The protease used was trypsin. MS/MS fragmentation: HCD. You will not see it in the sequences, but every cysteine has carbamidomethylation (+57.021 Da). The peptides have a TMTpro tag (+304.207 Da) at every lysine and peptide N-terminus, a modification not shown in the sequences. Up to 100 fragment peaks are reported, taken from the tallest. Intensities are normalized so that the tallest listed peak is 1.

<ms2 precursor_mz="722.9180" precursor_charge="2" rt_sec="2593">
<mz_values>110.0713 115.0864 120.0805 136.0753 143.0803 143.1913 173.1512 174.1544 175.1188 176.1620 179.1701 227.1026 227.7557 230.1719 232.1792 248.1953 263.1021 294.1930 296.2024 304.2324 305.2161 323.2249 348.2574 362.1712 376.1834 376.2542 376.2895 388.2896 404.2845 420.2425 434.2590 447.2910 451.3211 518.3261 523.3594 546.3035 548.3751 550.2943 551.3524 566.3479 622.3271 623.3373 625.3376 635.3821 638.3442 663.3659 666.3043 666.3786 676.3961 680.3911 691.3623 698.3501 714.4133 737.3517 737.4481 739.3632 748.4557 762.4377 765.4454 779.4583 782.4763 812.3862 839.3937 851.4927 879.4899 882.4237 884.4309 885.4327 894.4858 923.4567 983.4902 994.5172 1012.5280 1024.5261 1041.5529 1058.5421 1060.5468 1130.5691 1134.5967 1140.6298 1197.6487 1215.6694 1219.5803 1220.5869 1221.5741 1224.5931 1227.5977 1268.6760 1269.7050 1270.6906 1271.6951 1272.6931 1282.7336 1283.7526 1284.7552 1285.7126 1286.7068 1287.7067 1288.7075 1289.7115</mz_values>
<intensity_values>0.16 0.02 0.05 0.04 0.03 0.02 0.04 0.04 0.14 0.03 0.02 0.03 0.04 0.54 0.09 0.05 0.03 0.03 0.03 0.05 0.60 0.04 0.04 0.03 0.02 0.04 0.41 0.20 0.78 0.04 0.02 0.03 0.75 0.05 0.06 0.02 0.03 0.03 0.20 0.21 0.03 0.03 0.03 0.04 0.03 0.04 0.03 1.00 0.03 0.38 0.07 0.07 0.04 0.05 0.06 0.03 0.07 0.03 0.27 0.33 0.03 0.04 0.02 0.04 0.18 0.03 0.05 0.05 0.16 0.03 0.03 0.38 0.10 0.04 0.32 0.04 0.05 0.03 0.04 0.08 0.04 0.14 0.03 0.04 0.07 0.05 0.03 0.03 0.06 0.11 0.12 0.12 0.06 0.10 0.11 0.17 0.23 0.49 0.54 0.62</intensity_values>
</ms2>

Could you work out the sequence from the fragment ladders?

Converting the precursor at m/z 722.9180 (2+) to neutral mass gives 1443.821 Da.

Reading the y ions from the C-terminus, with water plus a proton (19.018) as the start:
y1 451.3211: +432.3033 = K(+304.21)
y2 566.3479: +115.0268 = D
y3 680.3911: +114.0432 = N
y4 779.4583: +99.0672 = V
y5 894.4858: +115.0275 = D
y6 1041.5529: +147.0671 = F
Last y -> MH+ (whole peptide): 403.28 = V with the terminal +304.21

b series, reading in from the N-terminus, initial value a proton (1.007):
b1 404.2845: +403.2772 = V with the terminal +304.21
b2 551.3524: +147.0679 = F
b3 666.3786: +115.0262 = D
b4 765.4454: +99.0668 = V
b5 879.4899: +114.0445 = N
b6 994.5172: +115.0273 = D
Delta mass, final b ion to full peptide (MH+ minus water): 432.30 = K(+304.21)

Calculated mass 1443.822 Da; matched peptide VFDVNDK.

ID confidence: confident, 99%
Ions assigned: 120.0805 [immonium F] | 263.1021 [internal FD] | 305.2161 [whole tag] | 362.1712 [internal FDV] | 376.2895 [a1] | 404.2845 [b1] | 451.3211 [y1] | 523.3594 [a2] | 551.3524 [b2] | 566.3479 [y2] | 663.3659 [y3-NH3] | 666.3786 [b3] | 680.3911 [y3] | 737.4481 [a4] | 762.4377 [y4-NH3] | 765.4454 [b4] | 779.4583 [y4] | 851.4927 [a5] | 879.4899 [b5] | 894.4858 [y5] | 994.5172 [b6] | 1024.5261 [y6-NH3] | 1041.5529 [y6]